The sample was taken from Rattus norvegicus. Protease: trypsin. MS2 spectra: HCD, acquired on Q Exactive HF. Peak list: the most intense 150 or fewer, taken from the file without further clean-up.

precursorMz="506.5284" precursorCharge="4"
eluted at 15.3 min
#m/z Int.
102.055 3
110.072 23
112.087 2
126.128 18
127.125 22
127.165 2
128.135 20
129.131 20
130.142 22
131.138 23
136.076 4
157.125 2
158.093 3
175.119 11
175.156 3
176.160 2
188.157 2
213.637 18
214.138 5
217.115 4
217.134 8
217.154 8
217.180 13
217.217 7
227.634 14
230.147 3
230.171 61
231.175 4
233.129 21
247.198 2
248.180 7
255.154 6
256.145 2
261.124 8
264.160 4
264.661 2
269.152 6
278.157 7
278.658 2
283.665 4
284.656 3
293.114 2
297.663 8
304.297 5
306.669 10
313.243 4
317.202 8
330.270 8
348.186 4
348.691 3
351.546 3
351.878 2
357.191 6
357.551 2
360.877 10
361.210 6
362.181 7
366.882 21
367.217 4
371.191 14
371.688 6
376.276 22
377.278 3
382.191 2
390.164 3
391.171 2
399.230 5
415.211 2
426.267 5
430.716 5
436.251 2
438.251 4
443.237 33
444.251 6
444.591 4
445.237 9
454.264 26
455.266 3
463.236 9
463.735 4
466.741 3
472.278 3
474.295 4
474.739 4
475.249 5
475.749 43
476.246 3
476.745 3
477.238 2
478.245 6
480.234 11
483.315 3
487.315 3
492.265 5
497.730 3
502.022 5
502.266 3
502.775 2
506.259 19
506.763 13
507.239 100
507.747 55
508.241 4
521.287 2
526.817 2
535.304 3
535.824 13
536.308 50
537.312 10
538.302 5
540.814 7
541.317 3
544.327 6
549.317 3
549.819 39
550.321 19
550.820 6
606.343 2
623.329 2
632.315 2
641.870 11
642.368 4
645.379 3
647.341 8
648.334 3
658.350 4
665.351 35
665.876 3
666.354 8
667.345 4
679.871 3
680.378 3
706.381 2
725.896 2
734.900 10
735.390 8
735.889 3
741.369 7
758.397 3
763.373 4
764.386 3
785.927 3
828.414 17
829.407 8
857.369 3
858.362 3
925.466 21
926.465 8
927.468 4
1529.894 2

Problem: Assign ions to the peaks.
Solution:
y1 +K[TMT6plex] 376.28
y2 +C[Carbamidomethyl] 536.31
y3 +E 665.35
y4 +Y 828.41
y5 +P 925.47
y5^2+ 463.24
y6^2+ +K[TMT6plex] 641.87
y7^2+ +E 706.38
y8^2+ +G 734.90
b1 +[TMT6plex]-S 317.20
b2 +H 454.26
b2^2+ 227.63
b3^2+ +T 278.16
b4^2+ +G 306.67
b5 +E 741.37
b5^2+ 371.19
b6^2+ +K[TMT6plex] 549.82
b6^3+ 366.88
b7^3+ +P 399.23
b8^2+ +Y 679.87
y3-18 647.34
y8-18^2+ 725.90
b2-18 436.25
b3-18^2+ 269.15
b4-18^2+ 297.66
b5-18^2+ 362.18
b6-18^2+ 540.81
b9-18^2+ 735.39
a2 426.27
prec-18^4+ 502.02
prec-17^4+ 502.27
internal-PY-28 233.13
internal-PY 261.12
internal-YE 293.11
internal-PYE 390.16
internal-GEK[TMT6plex] 544.33
internal-TGEK[TMT6plex] 645.38
imm. E 102.06
imm. H 110.07
imm. Y 136.08
cleaved tag 230.17
tag reporter 126.13
tag reporter 127.13
tag reporter 128.14
tag reporter 129.13
tag reporter 130.14
tag reporter 131.14
cleaved tag 13C 231.18
b3^2+ 13C 278.66
b6^3+ 13C 367.22
y1 13C 377.28
b2 13C 455.27
y5^2+ 13C 463.74
y2 13C 537.31
b6-18^2+ 13C 541.32
b6^2+ 13C 550.32
b6^2+ 13C2 550.82
y6^2+ 13C 642.37
y3 13C 666.35
b8^2+ 13C 680.38
b9-18^2+ 13C 735.89
y5 13C 926.47
y5 13C2 927.47

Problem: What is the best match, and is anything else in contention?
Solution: [TMT6plex]-SHTGEK[TMT6plex]PYEC[Carbamidomethyl]K[TMT6plex] (0.99)

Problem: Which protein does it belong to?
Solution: Zinc finger protein 37 (Zfp37, O88553), residues 364 to 374 (shared; other genes: 12).

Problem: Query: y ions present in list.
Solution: y1, y2, y3, y4, y5, y6, y7 and y8.

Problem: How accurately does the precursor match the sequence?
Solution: The calculated m/z is 506.5276, so the error is +1.6 ppm.

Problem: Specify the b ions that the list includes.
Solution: b1, b2, b3, b4, b5, b6, b7 and b8.